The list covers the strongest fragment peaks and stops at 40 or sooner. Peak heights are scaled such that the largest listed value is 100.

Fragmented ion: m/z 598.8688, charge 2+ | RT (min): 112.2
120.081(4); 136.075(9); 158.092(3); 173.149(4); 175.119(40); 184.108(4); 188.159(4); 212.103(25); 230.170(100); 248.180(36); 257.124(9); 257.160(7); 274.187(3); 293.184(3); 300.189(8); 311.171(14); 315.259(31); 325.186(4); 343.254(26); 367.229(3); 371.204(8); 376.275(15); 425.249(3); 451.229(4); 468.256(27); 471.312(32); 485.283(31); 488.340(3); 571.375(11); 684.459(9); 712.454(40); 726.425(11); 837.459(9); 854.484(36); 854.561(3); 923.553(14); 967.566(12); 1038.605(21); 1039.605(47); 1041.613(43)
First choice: (tmt)-IQQIPNVR, probability 99%
Modified residues: a TMT 6/10/11-plex tag on the N-terminus | Elemental formula: C50[13C]4H94N15[15N]O14 | Calculated mass: 1195.7240 Da | Error: -0.8 ppm | Bond coverage: 5 of 7 | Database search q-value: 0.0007 | Precursor neutral mass: 1195.723 Da | Order not shown by the fragments: Q3-I4, P5-N6
Ion assignments: 158.092 y1-NH3, 175.119 y1, 184.108 int(PN-CO), 212.103 int(PN), 230.170 whole tag, 257.124 int(QQ), 257.160 y2-NH3, 274.187 y2, 311.171 int(PNV), 315.259 a1, 325.186 int(IPN), 343.254 b1, 371.204 y3-NH3, 468.256 y4-NH3, 471.312 b2, 485.283 y4, 571.375 a3, 684.459 a4, 712.454 b4, 726.425 y6, 837.459 y7-NH3, 854.484 y7, 923.553 b6

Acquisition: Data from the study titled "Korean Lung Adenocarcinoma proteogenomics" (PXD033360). The sample material stems from Homo sapiens. Experimental condition: material: lung tissue; clinical group: never-smoker lung adenocarcinoma without EGFR or ALK alteration; extract: tryptic peptides, high-pH reversed-phase fraction, global proteome; fraction: 3. The enzyme used for digestion was trypsin. Instrument = Q Exactive; fragmentation = HCD.